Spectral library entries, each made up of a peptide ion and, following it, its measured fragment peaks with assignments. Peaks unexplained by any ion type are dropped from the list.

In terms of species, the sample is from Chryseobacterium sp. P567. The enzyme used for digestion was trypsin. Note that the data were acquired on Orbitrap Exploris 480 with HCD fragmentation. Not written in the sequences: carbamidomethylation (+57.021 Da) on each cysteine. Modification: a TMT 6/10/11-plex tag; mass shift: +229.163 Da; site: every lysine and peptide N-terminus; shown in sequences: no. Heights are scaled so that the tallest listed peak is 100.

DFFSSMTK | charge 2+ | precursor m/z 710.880
120.08 7 immonium F
230.17 100 whole tag
345.20 91 b_1
376.28 43 y_1
464.27 30 a_2
477.32 38 y_2
492.27 49 b_2
608.36 21 y_3
611.34 22 a_3
639.33 38 b_3
695.40 33 y_4
698.37 9 a_4
701.87 22 precursor-H2O^2
726.37 30 b_4
782.43 53 y_5
785.40 9 a_5
795.39 12 b_5-H2O
813.40 35 b_5
916.44 11 a_6
926.43 10 b_6-H2O
929.50 36 y_6
944.44 23 b_6
1045.48 18 b_7
1076.56 41 y_7
How sure: almost certain, 99%

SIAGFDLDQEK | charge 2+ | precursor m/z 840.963
230.17 100 whole tag
289.21 14 a_1
317.20 59 b_1
376.28 48 y_1
402.29 24 a_2
412.28 7 b_2-H2O
430.29 43 b_2
473.33 7 a_3
501.32 41 b_3
505.32 17 y_2
558.34 22 b_4
615.36 5 y_3-H2O
616.35 15 y_3-NH3
633.38 72 y_3
677.42 11 a_5
705.41 15 b_5
748.40 21 y_4
820.44 72 b_6
831.96 24 precursor-H2O^2
861.49 44 y_5
933.52 12 b_7
976.51 19 y_6
1048.55 63 b_8
1123.58 10 y_7
1176.61 11 b_9
1180.60 34 y_8
1251.64 37 y_9
1305.65 14 b_10
1364.73 13 y_10
How sure: almost certain, 99%